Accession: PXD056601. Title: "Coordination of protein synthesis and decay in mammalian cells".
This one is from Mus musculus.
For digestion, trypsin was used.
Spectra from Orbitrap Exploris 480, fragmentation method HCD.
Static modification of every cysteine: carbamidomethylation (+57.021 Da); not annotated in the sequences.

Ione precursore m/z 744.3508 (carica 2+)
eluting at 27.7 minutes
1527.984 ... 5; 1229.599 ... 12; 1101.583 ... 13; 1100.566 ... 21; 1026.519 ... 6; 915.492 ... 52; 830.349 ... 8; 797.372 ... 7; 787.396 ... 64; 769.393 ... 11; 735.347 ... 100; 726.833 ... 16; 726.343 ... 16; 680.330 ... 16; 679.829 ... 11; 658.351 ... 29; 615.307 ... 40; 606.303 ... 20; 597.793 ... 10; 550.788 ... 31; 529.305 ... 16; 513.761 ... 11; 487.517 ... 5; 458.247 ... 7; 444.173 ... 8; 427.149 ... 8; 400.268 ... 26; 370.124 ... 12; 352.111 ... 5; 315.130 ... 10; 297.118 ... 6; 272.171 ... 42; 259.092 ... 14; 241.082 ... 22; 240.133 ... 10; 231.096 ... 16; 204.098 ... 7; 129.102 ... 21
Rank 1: EEEGQKEEEKPR
Reliability: 0.99
Formula: C60H98N18O26; Share of listed intensity explained: 83%; Cleavages seen: 9 of 11; Source protein: PC4 and SFRS1-interacting protein (Psip1, Q99JF8); Taxon: Mus musculus; Neutral mass: 1486.687 Da; Residues whose order the peaks leave open: G4-Q5, P11-R12
Annotation: 231.10 is a(2) | 241.08 is b(2)-H2O | 259.09 is b(2) | 272.17 is y(2) | 297.12 is internal-EGQ-H2O | 315.13 is internal-EGQ | 370.12 is b(3)-H2O | 400.27 is y(3) | 427.15 is b(4)-H2O | 444.17 is internal-EEGQ | 458.25 is y(7)(2+) | 513.76 is y(8)-NH3(2+) | 529.31 is y(4) | 550.79 is y(9)(2+) | 606.30 is y(10)-H2O(2+) | 615.31 is y(10)(2+) | 658.35 is y(5) | 679.83 is y(11)(2+) | 680.33 is y(11)(2+)+i | 735.35 is precursor-H2O(2+) | 787.40 is y(6) | 830.35 is b(7) | 915.49 is y(7) | 1026.52 is y(8)-NH3 | 1100.57 is y(9) | 1229.60 is y(10)